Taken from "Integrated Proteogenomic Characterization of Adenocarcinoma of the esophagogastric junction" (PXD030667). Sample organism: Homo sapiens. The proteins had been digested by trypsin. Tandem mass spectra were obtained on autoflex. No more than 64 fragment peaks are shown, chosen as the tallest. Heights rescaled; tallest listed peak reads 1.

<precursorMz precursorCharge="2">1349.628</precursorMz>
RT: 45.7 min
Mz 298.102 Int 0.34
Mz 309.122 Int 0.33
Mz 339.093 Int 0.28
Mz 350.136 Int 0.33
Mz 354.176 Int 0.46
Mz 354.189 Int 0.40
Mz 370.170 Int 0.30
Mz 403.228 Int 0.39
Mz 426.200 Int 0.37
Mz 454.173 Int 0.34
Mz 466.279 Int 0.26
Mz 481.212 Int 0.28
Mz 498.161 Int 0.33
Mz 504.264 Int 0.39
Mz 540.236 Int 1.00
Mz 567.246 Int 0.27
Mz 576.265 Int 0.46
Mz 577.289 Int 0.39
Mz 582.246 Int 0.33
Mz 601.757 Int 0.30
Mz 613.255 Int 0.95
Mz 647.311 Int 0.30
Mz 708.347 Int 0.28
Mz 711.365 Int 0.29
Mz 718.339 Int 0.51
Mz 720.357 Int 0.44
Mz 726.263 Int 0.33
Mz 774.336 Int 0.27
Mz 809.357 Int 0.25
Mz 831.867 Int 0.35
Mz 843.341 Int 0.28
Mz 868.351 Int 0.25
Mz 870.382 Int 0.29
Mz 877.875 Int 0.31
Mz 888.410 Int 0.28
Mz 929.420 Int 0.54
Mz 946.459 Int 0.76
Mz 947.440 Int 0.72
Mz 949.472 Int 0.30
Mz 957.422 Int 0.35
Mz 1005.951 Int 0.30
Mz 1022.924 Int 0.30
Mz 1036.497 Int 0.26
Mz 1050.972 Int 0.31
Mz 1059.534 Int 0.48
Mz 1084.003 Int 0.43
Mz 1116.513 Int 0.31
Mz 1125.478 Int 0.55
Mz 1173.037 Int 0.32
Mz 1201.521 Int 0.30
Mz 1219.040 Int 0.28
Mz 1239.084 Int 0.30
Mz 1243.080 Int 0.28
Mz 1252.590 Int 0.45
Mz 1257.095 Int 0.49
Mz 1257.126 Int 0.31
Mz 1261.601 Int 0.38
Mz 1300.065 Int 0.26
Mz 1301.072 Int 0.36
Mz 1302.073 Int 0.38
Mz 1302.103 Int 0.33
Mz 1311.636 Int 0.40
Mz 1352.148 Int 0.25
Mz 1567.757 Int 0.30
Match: GEPQQSGDGSLSPQAEAIEVAAGESAGR
P(correct): 0.90
Modified residues: none
Elemental formula: C109H176N34O46
Calculated mass: 2697.2478 Da
Bond coverage: 7 of 27
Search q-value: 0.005
Source protein: Chloride intracellular channel protein 6 (CLIC6, Q96NY7)
Protein positions: 294-321
Taxon: Homo sapiens
Peptide ends: one end was not made by the enzyme
Peak assignments:
mz,ion
354.18,int. PQQ
540.24,b5
576.27,y6
613.26,int. PQQSGD
647.31,y7
718.34,y8
929.42,y10-NH3
946.46,y10
1036.50,y22(2+)
1059.53,y11
1125.48,b12-H2O